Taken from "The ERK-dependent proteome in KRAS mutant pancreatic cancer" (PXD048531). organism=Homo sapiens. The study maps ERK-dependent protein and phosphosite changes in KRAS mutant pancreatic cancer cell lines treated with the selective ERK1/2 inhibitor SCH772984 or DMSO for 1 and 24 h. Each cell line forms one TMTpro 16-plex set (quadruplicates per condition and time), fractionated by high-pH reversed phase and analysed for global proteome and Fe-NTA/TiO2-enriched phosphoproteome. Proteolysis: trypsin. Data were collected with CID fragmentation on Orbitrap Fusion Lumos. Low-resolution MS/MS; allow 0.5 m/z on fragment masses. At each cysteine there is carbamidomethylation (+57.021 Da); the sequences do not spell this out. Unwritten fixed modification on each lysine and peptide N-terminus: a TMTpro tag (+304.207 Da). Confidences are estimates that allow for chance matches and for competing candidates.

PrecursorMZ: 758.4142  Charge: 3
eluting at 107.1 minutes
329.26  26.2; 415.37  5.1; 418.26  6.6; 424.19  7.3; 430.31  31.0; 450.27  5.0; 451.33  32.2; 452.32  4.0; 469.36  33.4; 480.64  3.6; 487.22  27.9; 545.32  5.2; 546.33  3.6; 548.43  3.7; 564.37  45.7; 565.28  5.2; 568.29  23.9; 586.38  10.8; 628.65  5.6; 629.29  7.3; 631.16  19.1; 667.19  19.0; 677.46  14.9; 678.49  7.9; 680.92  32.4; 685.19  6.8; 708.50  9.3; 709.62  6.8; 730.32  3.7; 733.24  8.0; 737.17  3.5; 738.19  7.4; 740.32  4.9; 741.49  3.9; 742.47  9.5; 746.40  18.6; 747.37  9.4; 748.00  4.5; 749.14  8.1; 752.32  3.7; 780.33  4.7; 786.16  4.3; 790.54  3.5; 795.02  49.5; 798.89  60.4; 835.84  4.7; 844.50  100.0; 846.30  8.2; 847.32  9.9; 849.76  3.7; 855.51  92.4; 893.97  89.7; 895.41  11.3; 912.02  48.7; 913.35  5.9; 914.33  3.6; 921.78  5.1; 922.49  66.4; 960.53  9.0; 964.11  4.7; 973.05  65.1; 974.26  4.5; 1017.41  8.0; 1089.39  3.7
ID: DQLSVLEN(deam)GVDIVVGTPGR
Probability correct: 0.95
Elemental formula: C92[13C]7H166N24[15N]2O34
Theoretical neutral mass: 2272.2235 Da
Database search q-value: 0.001
Source protein: ATP-dependent RNA helicase DDX1 (DDX1, Q92499)
Species: Homo sapiens
Precursor neutral mass: 2272.221 Da
Order not shown by the fragments: D1-Q2, L3-V5, E7-G9, D11-I12, P17-R19
What each peak is:
329.26  26.2 "y3"; 415.37  5.1 "?"; 418.26  6.6 "?"; 424.19  7.3 "?"; 430.31  31.0 "y4"; 450.27  5.0 "?"; 451.33  32.2 "?"; 452.32  4.0 "?"; 469.36  33.4 "?"; 480.64  3.6 "?"; 487.22  27.9 "y5"; 545.32  5.2 "?"; 546.33  3.6 "?"; 548.43  3.7 "b2"; 564.37  45.7 "?"; 565.28  5.2 "?"; 568.29  23.9 "y6-H2O"; 586.38  10.8 "y6"; 628.65  5.6 "?"; 629.29  7.3 "?"; 631.16  19.1 "b9++"; 667.19  19.0 "?"; 677.46  14.9 "?"; 678.49  7.9 "?"; 680.92  32.4 "b10++"; 685.19  6.8 "?"; 708.50  9.3 "?"; 709.62  6.8 "?"; 730.32  3.7 "?"; 733.24  8.0 "?"; 737.17  3.5 "?"; 738.19  7.4 "?"; 740.32  4.9 "?"; 741.49  3.9 "?"; 742.47  9.5 "?"; 746.40  18.6 "?"; 747.37  9.4 "?"; 748.00  4.5 "?"; 749.14  8.1 "?"; 752.32  3.7 "?"; 780.33  4.7 "?"; 786.16  4.3 "?"; 790.54  3.5 "?"; 795.02  49.5 "b12++"; 798.89  60.4 "?"; 835.84  4.7 "?"; 844.50  100.0 "b13++"; 846.30  8.2 "?"; 847.32  9.9 "b5"; 849.76  3.7 "?"; 855.51  92.4 "?"; 893.97  89.7 "b14++"; 895.41  11.3 "?"; 912.02  48.7 "?"; 913.35  5.9 "?"; 914.33  3.6 "?"; 921.78  5.1 "?"; 922.49  66.4 "b15++"; 960.53  9.0 "b6"; 964.11  4.7 "?"; 973.05  65.1 "b16++"; 974.26  4.5 "?"; 1017.41  8.0 "?"; 1089.39  3.7 "?"